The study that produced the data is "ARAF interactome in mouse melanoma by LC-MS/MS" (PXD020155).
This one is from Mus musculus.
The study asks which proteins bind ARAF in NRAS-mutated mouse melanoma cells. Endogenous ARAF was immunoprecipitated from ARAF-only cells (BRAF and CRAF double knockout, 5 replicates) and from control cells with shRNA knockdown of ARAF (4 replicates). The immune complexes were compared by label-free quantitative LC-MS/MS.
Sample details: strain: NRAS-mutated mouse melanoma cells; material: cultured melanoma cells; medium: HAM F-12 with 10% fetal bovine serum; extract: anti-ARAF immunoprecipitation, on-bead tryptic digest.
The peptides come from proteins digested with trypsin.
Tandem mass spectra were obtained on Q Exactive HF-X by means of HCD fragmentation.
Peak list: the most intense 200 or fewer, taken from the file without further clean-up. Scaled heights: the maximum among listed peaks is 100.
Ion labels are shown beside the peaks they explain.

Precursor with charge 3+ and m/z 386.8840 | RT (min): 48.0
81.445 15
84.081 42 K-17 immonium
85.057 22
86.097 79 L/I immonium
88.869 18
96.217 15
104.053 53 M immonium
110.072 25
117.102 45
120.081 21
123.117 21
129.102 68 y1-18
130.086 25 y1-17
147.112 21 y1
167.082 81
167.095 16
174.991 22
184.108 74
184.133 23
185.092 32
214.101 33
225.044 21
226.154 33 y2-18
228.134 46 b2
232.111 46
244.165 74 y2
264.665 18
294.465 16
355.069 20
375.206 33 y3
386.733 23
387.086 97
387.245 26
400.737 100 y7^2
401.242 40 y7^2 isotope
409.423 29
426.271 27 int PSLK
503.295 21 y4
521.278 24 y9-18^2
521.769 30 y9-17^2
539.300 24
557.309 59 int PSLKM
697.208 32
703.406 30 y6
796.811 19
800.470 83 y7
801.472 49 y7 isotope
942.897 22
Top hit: VQMPSLKMPK (99%)
Mods: none | Elemental formula: C51H91N13O13S2 | Monoisotopic mass: 1157.6301 Da | Precursor error: +0.1 ppm | Matched intensity: 52% | Taxon: Mus musculus | Neutral mass: 1157.630 Da | Order taken from the database: V1-Q2, S5-L6